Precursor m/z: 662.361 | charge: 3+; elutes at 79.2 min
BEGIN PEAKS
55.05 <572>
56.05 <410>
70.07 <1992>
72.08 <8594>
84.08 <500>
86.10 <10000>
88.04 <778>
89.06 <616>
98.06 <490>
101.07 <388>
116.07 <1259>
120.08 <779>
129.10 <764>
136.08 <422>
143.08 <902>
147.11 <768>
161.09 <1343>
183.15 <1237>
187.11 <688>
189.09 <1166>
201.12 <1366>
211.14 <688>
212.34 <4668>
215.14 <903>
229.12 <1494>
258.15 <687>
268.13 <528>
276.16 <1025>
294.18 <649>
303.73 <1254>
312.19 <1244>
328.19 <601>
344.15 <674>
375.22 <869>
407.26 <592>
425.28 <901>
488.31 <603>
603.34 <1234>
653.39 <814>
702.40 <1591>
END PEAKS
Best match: STPITLLDLDDVVDLVEK
Estimated confidence: probable, 90%
Alternative assignments: none
Modified residues: none | Bond coverage: 7 of 17 | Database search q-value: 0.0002 | Protein: Restriction endonuclease Mrr (Mrr) (R53137_KAKDMLNK_01133, A0ABM9MXT2) | Measured neutral mass: 1984.061 Da | Stretches of unproven order: S1-T2, P3-V12
Assignments: immonium L/I 86.10; immonium V 72.08; immonium P 70.07; y6 702.40; internal LD 229.12; internal LD-CO 201.12; a2 161.09; internal TPI 312.19; internal PI-CO 183.15; y5 603.34; b2 189.09; y2 276.16; internal IT 215.14; internal PITL 425.28; y3 375.22; internal PITLLD 653.39; immonium D 88.04; y1 147.11; y1-H2O 129.10; internal PI 211.14; a3 258.15; internal DLD 344.15; internal TPI-H2O 294.18; y4 488.31; internal VDL 328.19; b3-H2O 268.13; immonium K-NH3 84.08

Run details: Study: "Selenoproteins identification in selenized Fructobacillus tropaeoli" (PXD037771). The specimen is from Fructobacillus tropaeoli. Conditions of this sample: strain: CRL 2034; material: cell-free extract; medium: MRSf; time: 24 h growth; extract: size-exclusion chromatography selenium peak fraction, trypsin digest. Proteolysis was carried out with trypsin. MS instrument: Q Exactive HF | fragmentation: HCD.